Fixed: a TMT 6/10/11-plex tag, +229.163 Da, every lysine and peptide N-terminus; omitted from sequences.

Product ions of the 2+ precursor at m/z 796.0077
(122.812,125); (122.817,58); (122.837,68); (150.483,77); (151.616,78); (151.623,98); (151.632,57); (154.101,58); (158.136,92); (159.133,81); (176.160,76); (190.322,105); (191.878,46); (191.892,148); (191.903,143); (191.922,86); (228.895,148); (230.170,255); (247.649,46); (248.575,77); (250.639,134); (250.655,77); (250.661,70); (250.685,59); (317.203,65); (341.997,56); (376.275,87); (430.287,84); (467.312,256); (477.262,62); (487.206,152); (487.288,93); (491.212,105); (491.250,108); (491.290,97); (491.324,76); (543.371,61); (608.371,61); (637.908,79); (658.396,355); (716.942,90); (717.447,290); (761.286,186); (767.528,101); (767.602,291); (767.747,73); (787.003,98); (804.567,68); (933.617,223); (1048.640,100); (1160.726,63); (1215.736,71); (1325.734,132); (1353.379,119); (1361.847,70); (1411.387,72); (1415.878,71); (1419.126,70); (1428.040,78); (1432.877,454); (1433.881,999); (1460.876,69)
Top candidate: SLLDEAKK
Certainty: secure
Also possible: n/a
Chemical formula: C63[13C]12H130N13[15N]3O20
Monoisotopic mass: 1589.9961 Da
Bond coverage: 6 of 7
Measured neutral mass: 1590.001 Da
Residues the ladder does not order: A6-K7
Peak identities: 376.275 -> y1 +K | 804.567 -> y3 +AK | 933.617 -> y4 +E | 467.312 -> y4^2 | 1048.640 -> y5 +D | 637.908 -> y7^2 +LL | 317.203 -> b1 +S | 430.287 -> b2 +L | 543.371 -> b3 +L | 658.396 -> b4 +D | 1215.736 -> b7 +EAK | 608.371 -> b7^2 | 787.003 -> p-H2O^2 | 230.170 -> intact tag

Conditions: The sample was prepared from Lacticaseibacillus rhamnosus. The proteins were cleaved with trypsin. The fragments were produced by HCD.